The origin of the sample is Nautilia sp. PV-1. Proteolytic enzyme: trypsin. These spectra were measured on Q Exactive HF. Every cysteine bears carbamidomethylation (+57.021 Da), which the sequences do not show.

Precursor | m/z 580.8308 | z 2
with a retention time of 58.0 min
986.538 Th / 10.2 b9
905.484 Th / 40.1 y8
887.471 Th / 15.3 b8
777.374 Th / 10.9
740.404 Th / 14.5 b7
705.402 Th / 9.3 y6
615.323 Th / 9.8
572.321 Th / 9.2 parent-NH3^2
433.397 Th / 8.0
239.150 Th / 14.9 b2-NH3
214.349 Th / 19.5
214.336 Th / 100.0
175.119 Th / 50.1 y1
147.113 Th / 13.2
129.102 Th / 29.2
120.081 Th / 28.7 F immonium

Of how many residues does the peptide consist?
The peptide has 10 residues.

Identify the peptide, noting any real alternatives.
1. VRAEAVNFVR, 0.99

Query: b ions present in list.
b7, b8 and b9.

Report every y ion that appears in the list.
y1, y6 and y8.